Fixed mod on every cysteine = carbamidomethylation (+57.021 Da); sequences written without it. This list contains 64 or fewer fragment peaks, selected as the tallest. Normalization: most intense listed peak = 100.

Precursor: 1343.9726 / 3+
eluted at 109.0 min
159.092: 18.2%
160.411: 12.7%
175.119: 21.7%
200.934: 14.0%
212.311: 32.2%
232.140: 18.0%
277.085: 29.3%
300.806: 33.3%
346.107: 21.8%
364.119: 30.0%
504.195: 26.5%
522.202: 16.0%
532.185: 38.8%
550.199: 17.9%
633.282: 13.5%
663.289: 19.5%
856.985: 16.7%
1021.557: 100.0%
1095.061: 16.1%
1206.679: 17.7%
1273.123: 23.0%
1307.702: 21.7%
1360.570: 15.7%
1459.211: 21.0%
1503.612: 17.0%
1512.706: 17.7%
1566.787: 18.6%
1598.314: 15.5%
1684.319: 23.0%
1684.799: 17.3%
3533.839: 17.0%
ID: EM(ox)SWIADTYASTIGHYDINAHACVTGKPISQGGIHGR (confidence 90%)
Modified residues: oxidation on M2
Monoisotopic mass: 4028.8898 Da
Precursor mass error: +1.5 ppm
Cleavages seen: 12 of 36
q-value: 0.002
From protein: Glutamate dehydrogenase 1, mitochondrial (Glud1, P10860)
Location: 232-268
Observed mass: 4028.896 Da
Residues the ladder does not order: E1-M2, A6-Y9, A10-I13, G14-A22, C23-V24, G26-K27, P28-H35
Fragment annotation:
immonium W 159.09
y1 175.12
y2 232.14
b2 277.09
b3-H2O 346.11
b3 364.12
a4 522.20
b4-H2O 532.19
b4 550.20
b5 663.29
y10 1021.56
y12 1206.68
y24++ 1273.12
y13 1307.70
y28++ 1459.21
y15 1566.79
y32++ 1684.32

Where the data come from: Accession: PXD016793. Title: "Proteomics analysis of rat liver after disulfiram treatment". The analysed material came from Rattus norvegicus. Recorded for this sample: strain: Sprague-Dawley; material: liver; treatment: disulfiram; dose: 100 mg/kg body weight; medium: standard diet; time: 12 weeks. Proteolysis: trypsin. Note that the data were acquired on Q Exactive with HCD fragmentation.